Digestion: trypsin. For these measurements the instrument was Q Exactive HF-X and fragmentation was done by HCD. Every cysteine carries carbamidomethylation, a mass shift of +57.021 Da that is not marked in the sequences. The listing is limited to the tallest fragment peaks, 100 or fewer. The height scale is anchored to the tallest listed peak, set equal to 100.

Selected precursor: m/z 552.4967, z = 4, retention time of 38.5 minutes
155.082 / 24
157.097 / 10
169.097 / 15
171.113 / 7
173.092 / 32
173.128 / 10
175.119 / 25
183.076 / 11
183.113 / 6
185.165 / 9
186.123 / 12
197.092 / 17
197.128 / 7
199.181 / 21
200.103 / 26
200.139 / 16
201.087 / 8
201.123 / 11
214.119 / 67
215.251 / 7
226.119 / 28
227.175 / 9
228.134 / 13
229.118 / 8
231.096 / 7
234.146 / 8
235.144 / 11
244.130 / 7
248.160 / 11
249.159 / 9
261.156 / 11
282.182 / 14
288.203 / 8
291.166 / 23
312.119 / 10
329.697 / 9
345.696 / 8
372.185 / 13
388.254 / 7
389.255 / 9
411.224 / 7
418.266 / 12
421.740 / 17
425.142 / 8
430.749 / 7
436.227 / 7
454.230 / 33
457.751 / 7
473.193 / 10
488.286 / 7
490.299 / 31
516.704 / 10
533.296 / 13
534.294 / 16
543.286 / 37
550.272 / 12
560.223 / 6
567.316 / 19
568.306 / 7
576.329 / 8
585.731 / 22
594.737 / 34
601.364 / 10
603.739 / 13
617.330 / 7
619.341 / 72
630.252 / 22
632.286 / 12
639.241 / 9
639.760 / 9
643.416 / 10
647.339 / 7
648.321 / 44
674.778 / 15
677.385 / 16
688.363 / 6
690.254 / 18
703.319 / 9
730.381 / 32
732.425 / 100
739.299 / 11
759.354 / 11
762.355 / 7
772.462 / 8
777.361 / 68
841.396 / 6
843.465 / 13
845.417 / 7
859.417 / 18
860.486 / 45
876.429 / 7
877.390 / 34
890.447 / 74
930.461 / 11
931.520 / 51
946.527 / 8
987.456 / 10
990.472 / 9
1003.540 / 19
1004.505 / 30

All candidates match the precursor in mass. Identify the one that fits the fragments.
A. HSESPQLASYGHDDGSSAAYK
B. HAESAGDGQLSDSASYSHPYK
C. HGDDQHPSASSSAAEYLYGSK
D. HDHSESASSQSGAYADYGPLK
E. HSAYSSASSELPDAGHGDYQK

C, i.e. HGDDQHPSASSSAAEYLYGSK. Matched b and y ions per candidate: 0 for A, 0 for B, 17 for C, 0 for D and 0 for E.

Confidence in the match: almost certain, 99%
Labelled peaks:
877.390 b17++
594.737 b12-H2O++
454.230 y4
730.381 y6
291.166 y3
630.252 b13-H2O++
567.316 y5
859.417 y7
690.254 b6
674.778 b14++
603.739 b12++
739.299 b15++
930.461 y8
759.354 y15++
473.193 b9++
516.704 b10++
425.142 b4
234.146 y2
436.227 y4-H2O
560.223 b11++
841.396 y7-H2O
Likely interfering peptide: ATAQLETTLR (2+), giving b2 173.092, y1 175.119, b3 244.130, y2 288.203, b4 372.185, y4 490.299, y5 619.341, y6 732.425, y7 860.486, y8 931.520